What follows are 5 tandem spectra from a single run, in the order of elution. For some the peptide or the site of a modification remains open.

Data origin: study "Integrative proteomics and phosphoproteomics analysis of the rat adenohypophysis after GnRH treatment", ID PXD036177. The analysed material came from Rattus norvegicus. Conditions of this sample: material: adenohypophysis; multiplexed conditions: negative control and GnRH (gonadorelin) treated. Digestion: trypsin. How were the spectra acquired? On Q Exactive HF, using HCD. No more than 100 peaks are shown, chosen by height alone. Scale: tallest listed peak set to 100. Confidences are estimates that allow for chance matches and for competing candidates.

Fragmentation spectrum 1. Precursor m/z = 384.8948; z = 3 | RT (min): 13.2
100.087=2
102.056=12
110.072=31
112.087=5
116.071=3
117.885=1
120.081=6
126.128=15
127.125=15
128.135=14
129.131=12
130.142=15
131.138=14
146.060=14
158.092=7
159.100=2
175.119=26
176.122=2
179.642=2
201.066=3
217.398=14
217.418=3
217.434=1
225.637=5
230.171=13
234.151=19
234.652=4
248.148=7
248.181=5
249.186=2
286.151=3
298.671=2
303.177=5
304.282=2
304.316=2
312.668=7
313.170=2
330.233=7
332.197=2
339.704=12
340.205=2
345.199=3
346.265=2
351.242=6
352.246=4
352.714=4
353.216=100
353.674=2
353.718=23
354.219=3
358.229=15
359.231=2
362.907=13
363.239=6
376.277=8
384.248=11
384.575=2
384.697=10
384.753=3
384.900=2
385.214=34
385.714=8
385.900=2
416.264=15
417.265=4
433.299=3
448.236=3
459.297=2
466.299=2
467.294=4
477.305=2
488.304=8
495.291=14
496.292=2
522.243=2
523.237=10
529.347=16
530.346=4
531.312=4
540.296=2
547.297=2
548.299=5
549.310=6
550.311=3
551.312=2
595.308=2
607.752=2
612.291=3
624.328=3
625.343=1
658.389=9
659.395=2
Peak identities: 102.056 Imm-E | 110.072 Imm-H | 112.087 Imm-R-17 | 126.128 reporter ion | 127.125 reporter ion | 128.135 reporter ion | 129.131 reporter ion | 130.142 reporter ion | 131.138 reporter ion | 158.092 y1-17 | 175.119 y1 | 176.122 y1 isotope | 230.171 intact tag | 248.148 b2^2+ | 286.151 y2-17 | 303.177 y2 | 312.668 b3^2+ | 313.170 b3^2+ isotope | 330.233 a1 | 358.229 b1 | 359.231 b1 isotope | 416.264 y3 | 417.265 y3 isotope | 467.294 a2 | 495.291 b2 | 496.292 b2 isotope | 529.347 y4 | 530.346 y4 isotope | 624.328 b3 | 658.389 y5 | 659.395 y5 isotope
Call: [+229.1629]-QHELLQR
Conf.: 99%
Lower-ranked matches: none
Error: +1.0 ppm
Backbone bonds with an ion: 6 of 6

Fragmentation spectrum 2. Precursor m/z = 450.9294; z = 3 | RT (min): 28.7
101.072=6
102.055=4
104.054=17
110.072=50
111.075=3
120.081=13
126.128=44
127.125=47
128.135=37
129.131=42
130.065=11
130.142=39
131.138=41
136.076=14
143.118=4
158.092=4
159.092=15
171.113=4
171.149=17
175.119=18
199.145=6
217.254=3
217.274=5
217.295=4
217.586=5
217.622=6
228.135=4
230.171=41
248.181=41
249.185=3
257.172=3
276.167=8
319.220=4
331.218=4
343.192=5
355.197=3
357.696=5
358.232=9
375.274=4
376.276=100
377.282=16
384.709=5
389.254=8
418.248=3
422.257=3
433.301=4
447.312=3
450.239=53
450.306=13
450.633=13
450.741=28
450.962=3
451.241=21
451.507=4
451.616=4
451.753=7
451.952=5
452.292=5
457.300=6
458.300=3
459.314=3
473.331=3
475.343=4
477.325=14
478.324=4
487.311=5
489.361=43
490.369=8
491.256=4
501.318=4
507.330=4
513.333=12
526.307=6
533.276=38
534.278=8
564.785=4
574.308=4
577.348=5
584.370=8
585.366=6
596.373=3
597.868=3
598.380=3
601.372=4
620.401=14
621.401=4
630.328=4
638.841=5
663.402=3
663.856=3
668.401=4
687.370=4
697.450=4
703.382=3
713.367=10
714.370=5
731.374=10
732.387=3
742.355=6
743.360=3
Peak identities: 104.054 Imm-M | 126.128 reporter ion | 127.125 reporter ion | 128.135 reporter ion | 129.131 reporter ion | 130.142 reporter ion | 131.138 reporter ion | 230.171 intact tag | 376.276 y1 | 377.282 y1 isotope | 418.248 b2 | 489.361 y2 | 533.276 b3 | 534.278 b3 isotope | 620.401 y3 | 621.401 y3 isotope | 630.328 b4 | 703.382 a5 | 713.367 b5-18 | 714.370 b5-18 isotope | 731.374 b5
Call: [+229.1629]-STDPTMIK[+229.1629]
Conf.: 99%
Lower-ranked matches: none
Error: +2.5 ppm
Backbone bonds with an ion: 6 of 7

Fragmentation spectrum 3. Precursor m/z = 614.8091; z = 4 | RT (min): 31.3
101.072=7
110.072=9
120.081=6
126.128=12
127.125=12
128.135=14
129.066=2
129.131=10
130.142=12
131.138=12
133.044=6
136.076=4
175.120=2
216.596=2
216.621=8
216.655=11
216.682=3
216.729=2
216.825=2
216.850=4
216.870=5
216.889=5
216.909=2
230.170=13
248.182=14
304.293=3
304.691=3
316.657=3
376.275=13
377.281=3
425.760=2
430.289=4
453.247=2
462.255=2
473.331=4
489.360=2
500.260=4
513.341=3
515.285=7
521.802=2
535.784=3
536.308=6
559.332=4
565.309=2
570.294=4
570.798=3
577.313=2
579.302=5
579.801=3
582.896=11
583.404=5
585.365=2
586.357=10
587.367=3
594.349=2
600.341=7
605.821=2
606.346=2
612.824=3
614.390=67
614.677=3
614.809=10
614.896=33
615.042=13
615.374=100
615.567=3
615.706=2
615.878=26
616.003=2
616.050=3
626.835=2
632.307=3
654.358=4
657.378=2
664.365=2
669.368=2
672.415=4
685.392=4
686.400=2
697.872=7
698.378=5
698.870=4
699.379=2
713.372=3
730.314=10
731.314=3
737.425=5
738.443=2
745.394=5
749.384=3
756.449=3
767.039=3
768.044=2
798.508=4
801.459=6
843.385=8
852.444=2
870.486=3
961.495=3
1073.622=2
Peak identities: 101.072 Imm-Q | 110.072 Imm-H | 120.081 Imm-F | 126.128 reporter ion | 127.125 reporter ion | 128.135 reporter ion | 129.131 reporter ion | 130.142 reporter ion | 131.138 reporter ion | 175.120 y1 | 230.170 intact tag | 453.247 b6-18^2+ | 462.255 b6^2+ | 500.260 y4 | 535.784 b7^2+ | 570.294 b8-18^2+ | 570.798 b8-18^2+ isotope | 579.302 b8^2+ | 579.801 b8^2+ isotope | 594.349 b3 | 614.809 precursor^4+ | 626.835 b9-18^2+ | 730.314 y6 | 731.314 y6 isotope | 843.385 y7
Call: [+229.1629]-NLHQSNFSLSGAQIDDNNPR
Conf.: 99%
Lower-ranked matches: none
Error: +1.2 ppm
Backbone bonds with an ion: 8 of 19
Apparently also in the isolation window: [+229.1629]-NQC[+57.0215]LFTSTQC[+57.0215]K[+229.1629]/3 at m/z 615.65, with 376.275 y1 | 536.308 y2 | 632.307 b3 | 664.365 y3 | 745.394 b4 | 852.444 y5

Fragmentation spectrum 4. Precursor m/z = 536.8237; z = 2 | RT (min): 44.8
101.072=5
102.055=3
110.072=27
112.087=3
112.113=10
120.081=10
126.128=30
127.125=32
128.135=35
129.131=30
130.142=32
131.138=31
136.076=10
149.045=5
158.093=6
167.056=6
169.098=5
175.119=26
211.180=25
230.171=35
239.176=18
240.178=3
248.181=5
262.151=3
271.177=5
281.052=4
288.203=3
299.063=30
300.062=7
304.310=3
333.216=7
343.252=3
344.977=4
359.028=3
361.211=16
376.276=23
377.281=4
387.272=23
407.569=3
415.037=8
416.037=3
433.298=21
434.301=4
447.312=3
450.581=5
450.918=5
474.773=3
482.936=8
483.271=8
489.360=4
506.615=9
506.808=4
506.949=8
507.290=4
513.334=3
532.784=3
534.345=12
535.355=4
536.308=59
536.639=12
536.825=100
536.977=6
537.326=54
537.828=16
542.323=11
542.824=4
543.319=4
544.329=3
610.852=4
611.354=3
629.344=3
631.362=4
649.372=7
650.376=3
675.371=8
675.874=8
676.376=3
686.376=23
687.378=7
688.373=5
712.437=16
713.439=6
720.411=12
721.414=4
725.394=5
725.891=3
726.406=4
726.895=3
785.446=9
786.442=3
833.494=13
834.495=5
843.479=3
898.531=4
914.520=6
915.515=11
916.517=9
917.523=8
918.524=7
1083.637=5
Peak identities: 112.087 Imm-R-17 | 126.128 reporter ion | 127.125 reporter ion | 128.135 reporter ion | 129.131 reporter ion | 130.142 reporter ion | 131.138 reporter ion | 158.093 y1-17 | 175.119 y1 | 230.171 intact tag | 271.177 y2-17 | 288.203 y2 | 333.216 a1 | 361.211 b1 | 387.272 y3 | 536.825 precursor^2+ | 537.326 precursor^2+ isotope | 537.828 precursor^2+ 2nd isotope | 686.376 b4 | 687.378 b4 isotope | 712.437 y6 | 713.439 y6 isotope | 785.446 b5 | 786.442 b5 isotope | 898.531 b6
Call: [+229.1629]-MPLDVLR
Conf.: 80%
Lower-ranked matches: none

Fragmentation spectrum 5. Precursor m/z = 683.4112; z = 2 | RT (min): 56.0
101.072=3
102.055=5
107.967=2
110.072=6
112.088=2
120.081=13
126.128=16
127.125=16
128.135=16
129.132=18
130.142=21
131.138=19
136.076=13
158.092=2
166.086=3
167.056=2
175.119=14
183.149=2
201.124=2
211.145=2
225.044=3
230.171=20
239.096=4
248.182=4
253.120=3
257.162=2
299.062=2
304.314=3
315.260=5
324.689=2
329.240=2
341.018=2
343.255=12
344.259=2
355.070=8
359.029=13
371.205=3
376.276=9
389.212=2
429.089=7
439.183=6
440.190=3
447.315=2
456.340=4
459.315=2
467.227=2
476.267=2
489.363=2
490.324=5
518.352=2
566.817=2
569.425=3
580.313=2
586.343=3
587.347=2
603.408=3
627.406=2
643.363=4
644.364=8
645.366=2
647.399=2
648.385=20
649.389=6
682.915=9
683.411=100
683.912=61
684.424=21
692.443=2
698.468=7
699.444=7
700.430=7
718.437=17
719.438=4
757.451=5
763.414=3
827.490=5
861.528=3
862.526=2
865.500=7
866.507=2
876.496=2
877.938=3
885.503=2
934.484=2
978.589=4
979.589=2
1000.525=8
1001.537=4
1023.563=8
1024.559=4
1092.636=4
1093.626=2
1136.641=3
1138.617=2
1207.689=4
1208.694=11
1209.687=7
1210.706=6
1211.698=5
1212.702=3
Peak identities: 112.088 Imm-R-17 | 120.081 Imm-F | 126.128 reporter ion | 127.125 reporter ion | 128.135 reporter ion | 129.132 reporter ion | 130.142 reporter ion | 131.138 reporter ion | 158.092 y1-17 | 175.119 y1 | 230.171 intact tag | 257.162 y2-17 | 315.260 a1 | 343.255 b1 | 344.259 b1 isotope | 371.205 y3-17 | 490.324 b2 | 603.408 b3 | 648.385 y5 | 649.389 y5 isotope | 683.411 precursor^2+ | 683.912 precursor^2+ isotope | 700.430 b4-18 | 718.437 b4 | 719.438 b4 isotope | 763.414 y6 | 865.500 b5 | 866.507 b5 isotope | 876.496 y7 | 978.589 b6 | 979.589 b6 isotope | 1023.563 y8 | 1024.559 y8 isotope | 1092.636 b7
Call: [+229.1629]-LFLDFLNVR
Conf.: 99%
Lower-ranked matches: none
Error: +4.3 ppm
Backbone bonds with an ion: 8 of 8